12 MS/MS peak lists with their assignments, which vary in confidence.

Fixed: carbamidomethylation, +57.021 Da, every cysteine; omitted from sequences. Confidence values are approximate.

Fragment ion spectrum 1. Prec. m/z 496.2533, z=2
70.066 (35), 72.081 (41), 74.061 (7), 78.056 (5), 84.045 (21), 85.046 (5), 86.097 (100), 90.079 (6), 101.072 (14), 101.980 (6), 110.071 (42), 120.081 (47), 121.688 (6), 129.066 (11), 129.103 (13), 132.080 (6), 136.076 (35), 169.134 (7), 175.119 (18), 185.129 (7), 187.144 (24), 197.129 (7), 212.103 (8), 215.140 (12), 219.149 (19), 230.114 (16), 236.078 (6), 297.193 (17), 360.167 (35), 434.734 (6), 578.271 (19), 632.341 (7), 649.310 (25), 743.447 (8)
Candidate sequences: {"GATLAFAHGF": "confident"}
Bond coverage: 5 of 9; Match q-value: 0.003; Species: Pseudomonas aeruginosa; Precursor neutral mass: 990.492 Da; Stretches of unproven order: G1-A2, F6-A7, H8-F10
Peak labels:
  360.167 y3
  578.271 y5
  649.310 y6
  129.066 b2
  230.114 b3
  632.341 b7
  212.103 b3-H2O
  101.072 a2
  185.129 internal LA
  187.144 internal TL-CO
  197.129 internal TL-H2O
  215.140 internal TL
  74.061 T immonium
  86.097 L/I immonium
  110.071 H immonium
  120.081 F immonium

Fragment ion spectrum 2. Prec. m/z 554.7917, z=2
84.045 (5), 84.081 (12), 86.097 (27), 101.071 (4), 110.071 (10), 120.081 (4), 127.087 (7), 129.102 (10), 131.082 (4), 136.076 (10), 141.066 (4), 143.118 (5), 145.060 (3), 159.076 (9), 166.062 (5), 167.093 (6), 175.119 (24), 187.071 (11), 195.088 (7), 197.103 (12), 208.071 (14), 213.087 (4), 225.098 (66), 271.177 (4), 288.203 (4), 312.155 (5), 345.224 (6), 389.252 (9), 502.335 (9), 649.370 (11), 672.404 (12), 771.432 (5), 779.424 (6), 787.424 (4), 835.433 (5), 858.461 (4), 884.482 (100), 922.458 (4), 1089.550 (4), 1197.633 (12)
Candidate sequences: {"SHPDVLDAVR": "confident"}
Bond coverage: 5 of 9; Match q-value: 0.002; Species: Pseudomonas aeruginosa; Precursor neutral mass: 1107.569 Da; Stretches of unproven order: S1-H2, V5-D7, A8-V9
Peak labels:
  175.119 y1
  345.224 y3
  672.404 y6
  787.424 y7
  884.482 y8
  225.098 b2
  197.103 a2
  159.076 internal DA-CO
  187.071 internal DA
  213.087 internal PD
  312.155 internal PDV
  86.097 L/I immonium
  110.071 H immonium

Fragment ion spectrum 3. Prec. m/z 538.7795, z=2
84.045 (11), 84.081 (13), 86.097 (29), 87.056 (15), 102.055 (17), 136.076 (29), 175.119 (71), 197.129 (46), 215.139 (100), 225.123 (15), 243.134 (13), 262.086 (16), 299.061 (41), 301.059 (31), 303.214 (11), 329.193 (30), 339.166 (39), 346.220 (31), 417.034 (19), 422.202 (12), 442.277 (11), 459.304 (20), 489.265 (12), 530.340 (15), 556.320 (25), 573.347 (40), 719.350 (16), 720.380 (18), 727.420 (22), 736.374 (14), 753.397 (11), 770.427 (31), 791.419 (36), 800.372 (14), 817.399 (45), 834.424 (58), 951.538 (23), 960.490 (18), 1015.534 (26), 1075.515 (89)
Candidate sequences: {"EINM[Oxidation]NIK[Carbamyl]R": "fairly confident"}
Bond coverage: 6 of 7; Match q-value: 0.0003; Species: Pseudomonas aeruginosa; Precursor neutral mass: 1075.544 Da; Stretches of unproven order: E1-I2
Peak labels:
  175.119 y1
  346.220 y2
  459.304 y3
  573.347 y4
  720.380 y5
  834.424 y6
  243.134 b2
  329.193 y2-NH3
  442.277 y3-NH3
  556.320 y4-NH3
  770.427 y6-CH4SO
  817.399 y6-NH3
  225.123 b2-H2O
  339.166 b3-H2O
  102.055 a1
  215.139 a2
  262.086 internal NM[Oxidation]
  84.045 E-H2O immonium
  86.097 L/I immonium
  87.056 N immonium

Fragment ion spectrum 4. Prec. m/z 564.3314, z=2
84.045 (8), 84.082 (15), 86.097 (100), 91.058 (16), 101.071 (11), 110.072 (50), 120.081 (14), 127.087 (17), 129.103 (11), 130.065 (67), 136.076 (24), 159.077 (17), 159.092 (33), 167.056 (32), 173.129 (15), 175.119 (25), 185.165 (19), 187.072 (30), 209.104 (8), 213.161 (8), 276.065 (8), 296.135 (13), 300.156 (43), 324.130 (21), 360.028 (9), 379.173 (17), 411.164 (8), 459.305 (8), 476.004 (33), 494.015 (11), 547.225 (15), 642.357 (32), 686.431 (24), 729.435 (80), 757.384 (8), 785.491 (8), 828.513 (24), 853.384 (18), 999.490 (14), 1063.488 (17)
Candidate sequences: {"GELVGNVK[Carbamyl]LR": "fairly confident"}
Bond coverage: 5 of 9; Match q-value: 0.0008; Species: Pseudomonas aeruginosa; Precursor neutral mass: 1126.648 Da; Stretches of unproven order: G1-E2, G5-V7, K8-L9
Peak labels:
  175.119 y1
  459.305 y3
  729.435 y6
  828.513 y7
  187.072 b2
  300.156 b3
  159.077 a2
  84.045 E-H2O immonium
  86.097 L/I immonium

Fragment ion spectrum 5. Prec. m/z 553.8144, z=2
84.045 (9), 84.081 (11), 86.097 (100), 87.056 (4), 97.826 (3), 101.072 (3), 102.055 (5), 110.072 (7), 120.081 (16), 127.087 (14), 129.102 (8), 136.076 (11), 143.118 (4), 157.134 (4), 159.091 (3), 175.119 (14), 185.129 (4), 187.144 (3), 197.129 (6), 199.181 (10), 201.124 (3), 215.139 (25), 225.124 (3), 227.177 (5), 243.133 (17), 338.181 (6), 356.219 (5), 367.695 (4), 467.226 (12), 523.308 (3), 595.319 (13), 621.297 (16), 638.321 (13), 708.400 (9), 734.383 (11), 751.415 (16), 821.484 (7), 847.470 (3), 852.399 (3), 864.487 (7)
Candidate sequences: {"ELLLK[Carbamyl]EYR": "fairly confident"}
Bond coverage: 6 of 7; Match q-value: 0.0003; Precursor neutral mass: 1105.614 Da; Stretches of unproven order: E1-L2
Peak labels:
  175.119 y1
  338.181 y2
  467.226 y3
  638.321 y4
  751.415 y5
  864.487 y6
  243.133 b2
  356.219 b3
  621.297 y4-NH3
  734.383 y5-NH3
  367.695 y5-NH3(2+)
  847.470 y6-NH3
  225.124 b2-H2O
  102.055 a1
  215.139 a2
  199.181 internal LL-CO
  227.177 internal LL
  84.045 E-H2O immonium
  86.097 L/I immonium
  136.076 Y immonium

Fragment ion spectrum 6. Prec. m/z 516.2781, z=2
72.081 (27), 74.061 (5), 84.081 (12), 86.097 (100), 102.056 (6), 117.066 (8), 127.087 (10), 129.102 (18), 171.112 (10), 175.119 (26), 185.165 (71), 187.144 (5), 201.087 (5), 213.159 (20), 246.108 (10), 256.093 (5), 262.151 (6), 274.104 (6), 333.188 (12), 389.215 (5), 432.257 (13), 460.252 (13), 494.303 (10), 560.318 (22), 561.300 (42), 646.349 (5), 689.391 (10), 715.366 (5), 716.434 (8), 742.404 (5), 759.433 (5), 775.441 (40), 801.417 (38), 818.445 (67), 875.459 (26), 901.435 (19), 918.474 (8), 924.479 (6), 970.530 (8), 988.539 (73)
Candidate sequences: {"IGEK[Carbamyl]TAVDR": "tentative", "[Carbamyl]-IGEKTAVDR": "tentative"}
Precursor neutral mass: 1030.542 Da
Peak labels (first sequence):
  175.119 y1
  389.215 y3
  460.252 y4
  561.300 y5
  918.474 y8
  171.112 b2
  742.404 b7
  715.366 y6-NH3
  901.435 y8-NH3
  72.081 V immonium
  74.061 T immonium
  86.097 L/I immonium
  102.056 E immonium

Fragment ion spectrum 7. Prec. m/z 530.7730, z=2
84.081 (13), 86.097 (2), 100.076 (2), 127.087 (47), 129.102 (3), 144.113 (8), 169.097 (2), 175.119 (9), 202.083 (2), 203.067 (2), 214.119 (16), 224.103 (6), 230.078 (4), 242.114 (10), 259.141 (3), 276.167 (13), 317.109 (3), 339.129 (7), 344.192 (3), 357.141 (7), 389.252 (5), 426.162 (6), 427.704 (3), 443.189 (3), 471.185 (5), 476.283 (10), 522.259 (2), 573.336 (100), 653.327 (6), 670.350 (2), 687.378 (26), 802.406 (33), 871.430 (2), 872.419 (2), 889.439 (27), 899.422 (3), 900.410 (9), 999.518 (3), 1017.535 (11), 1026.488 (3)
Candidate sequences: {"K[Carbamyl]SDNPSITR": "tentative", "[Carbamyl]-KSDNPSITR": "tentative"}
Species: Pseudomonas aeruginosa; Precursor neutral mass: 1059.531 Da
Peak labels (first sequence):
  175.119 y1
  276.167 y2
  389.252 y3
  476.283 y4
  573.336 y5
  687.378 y6
  344.192 y6(2+)
  802.406 y7
  889.439 y8
  259.141 b2
  670.350 y6-NH3
  871.430 y8-H2O
  872.419 y8-NH3
  242.114 b2-NH3
  357.141 b3-NH3
  471.185 b4-NH3
  144.113 a1
  522.259 parent-NH3(2+)
  202.083 internal DN-CO
  203.067 internal SD
  230.078 internal DN
  317.109 internal SDN
  86.097 L/I immonium

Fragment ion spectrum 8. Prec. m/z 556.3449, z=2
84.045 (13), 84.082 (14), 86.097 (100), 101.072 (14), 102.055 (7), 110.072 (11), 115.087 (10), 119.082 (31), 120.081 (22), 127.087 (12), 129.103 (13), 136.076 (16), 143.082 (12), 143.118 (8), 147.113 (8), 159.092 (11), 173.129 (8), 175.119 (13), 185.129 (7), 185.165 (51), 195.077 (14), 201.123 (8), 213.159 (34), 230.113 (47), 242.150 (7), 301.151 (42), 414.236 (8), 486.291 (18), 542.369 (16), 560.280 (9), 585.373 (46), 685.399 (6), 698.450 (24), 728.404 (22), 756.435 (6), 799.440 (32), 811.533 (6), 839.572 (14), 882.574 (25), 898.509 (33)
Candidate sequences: {"TQAILPLK[Carbamyl]GK": "fairly confident"}
Bond coverage: 5 of 9; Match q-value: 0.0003; Species: Pseudomonas aeruginosa; Precursor neutral mass: 1110.675 Da; Stretches of unproven order: T1-Q2, P6-G9
Peak labels:
  147.113 y1
  585.373 y5
  698.450 y6
  811.533 y7
  882.574 y8
  230.113 b2
  301.151 b3
  414.236 b4
  129.103 y1-H2O
  84.045 Q-NH3 immonium
  84.082 K-NH3 immonium
  86.097 L/I immonium
  101.072 Q immonium

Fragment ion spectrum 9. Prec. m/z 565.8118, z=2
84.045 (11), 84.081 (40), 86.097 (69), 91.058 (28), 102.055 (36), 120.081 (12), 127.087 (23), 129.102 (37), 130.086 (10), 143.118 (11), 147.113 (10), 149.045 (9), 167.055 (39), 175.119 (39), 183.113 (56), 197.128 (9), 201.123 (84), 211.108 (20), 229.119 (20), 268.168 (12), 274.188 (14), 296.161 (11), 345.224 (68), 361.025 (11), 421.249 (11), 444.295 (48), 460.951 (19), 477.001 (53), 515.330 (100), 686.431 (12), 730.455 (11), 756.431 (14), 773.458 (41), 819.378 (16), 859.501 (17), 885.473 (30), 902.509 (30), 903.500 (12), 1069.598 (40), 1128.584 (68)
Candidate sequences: {"EVESK[Carbamyl]AVAVR": "fairly confident"}
Bond coverage: 8 of 9; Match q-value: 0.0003; Species: Pseudomonas aeruginosa; Precursor neutral mass: 1129.609 Da; Stretches of unproven order: E1-V2
Peak labels:
  175.119 y1
  274.188 y2
  345.224 y3
  444.295 y4
  515.330 y5
  686.431 y6
  773.458 y7
  902.509 y8
  229.119 b2
  756.431 y7-NH3
  885.473 y8-NH3
  211.108 b2-H2O
  102.055 a1
  201.123 a2
  84.045 E-H2O immonium

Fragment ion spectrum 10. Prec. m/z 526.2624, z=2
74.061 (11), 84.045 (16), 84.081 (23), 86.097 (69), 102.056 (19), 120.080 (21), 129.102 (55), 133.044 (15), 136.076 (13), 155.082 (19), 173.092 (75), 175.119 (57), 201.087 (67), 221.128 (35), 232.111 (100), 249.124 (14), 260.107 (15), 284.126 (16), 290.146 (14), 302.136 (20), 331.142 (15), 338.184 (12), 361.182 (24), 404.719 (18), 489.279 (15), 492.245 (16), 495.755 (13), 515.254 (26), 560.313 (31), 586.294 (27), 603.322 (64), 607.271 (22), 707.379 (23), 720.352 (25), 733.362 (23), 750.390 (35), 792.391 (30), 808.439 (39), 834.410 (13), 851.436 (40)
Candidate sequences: {"AETFAK[Carbamyl]ADR": "leaning"}
Precursor neutral mass: 1050.510 Da
Peak labels:
  175.119 y1
  290.146 y2
  361.182 y3
  603.322 y5
  750.390 y6
  851.436 y7
  201.087 b2
  302.136 b3
  515.254 y4-NH3
  586.294 y5-NH3
  733.362 y6-NH3
  834.410 y7-NH3
  284.126 b3-H2O
  173.092 a2
  221.128 internal TF-CO
  249.124 internal TF
  74.061 T immonium
  84.045 E-H2O immonium
  102.056 E immonium
  120.080 F immonium

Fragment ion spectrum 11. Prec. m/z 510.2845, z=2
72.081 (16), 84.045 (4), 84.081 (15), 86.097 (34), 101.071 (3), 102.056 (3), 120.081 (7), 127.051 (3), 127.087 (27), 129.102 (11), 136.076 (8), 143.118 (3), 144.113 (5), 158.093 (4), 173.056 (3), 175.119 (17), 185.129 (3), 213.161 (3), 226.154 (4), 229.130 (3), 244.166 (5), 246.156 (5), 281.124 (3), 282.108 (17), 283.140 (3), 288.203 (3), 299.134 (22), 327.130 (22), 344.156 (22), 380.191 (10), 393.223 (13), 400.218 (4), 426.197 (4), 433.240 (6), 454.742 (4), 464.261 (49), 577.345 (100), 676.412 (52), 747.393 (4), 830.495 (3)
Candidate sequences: {"GDK[Carbamyl]VIAFAR": "fairly confident"}
Bond coverage: 7 of 8; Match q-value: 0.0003; Species: Pseudomonas aeruginosa; Precursor neutral mass: 1018.554 Da; Stretches of unproven order: G1-D2
Peak labels:
  175.119 y1
  246.156 y2
  393.223 y3
  464.261 y4
  577.345 y5
  676.412 y6
  173.056 b2
  344.156 b3
  158.093 y1-NH3
  229.130 y2-NH3
  830.495 y7-NH3
  327.130 b3-NH3
  426.197 b4-NH3
  185.129 internal IA
  213.161 internal VI
  72.081 V immonium
  86.097 L/I immonium
  120.081 F immonium

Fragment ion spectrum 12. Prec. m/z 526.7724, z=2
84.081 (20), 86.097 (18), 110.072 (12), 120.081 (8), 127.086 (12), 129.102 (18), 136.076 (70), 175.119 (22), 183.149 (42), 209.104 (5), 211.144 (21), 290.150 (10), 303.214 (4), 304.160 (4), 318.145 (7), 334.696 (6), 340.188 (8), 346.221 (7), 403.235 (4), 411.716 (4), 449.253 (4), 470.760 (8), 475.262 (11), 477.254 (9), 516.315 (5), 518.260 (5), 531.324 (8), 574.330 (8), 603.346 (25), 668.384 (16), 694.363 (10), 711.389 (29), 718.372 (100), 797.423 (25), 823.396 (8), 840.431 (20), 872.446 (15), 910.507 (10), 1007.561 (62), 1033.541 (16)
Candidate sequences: {"YK[Carbamyl]DSLVER": "fairly confident"}
Bond coverage: 5 of 7; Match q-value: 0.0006; Precursor neutral mass: 1051.530 Da; Stretches of unproven order: Y1-K2, L5-V6
Peak labels:
  175.119 y1
  304.160 y2
  516.315 y4
  603.346 y5
  718.372 y6
  872.446 y7-NH3
  318.145 b2-NH3
  518.260 parent-NH3(2+)
  86.097 L/I immonium
  136.076 Y immonium

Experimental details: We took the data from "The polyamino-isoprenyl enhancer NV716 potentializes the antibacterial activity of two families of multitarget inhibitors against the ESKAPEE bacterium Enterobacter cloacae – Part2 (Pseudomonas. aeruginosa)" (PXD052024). The sample is from Pseudomonas aeruginosa BWHPSA046. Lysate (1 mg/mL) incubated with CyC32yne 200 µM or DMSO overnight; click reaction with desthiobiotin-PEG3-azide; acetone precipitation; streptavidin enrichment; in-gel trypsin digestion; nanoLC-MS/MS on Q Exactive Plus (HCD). The sample was digested using trypsin. Acquisition instrument: Q Exactive Plus. Multiply charged fragments may be listed at their singly charged m/z, since the data were charge-deconvoluted.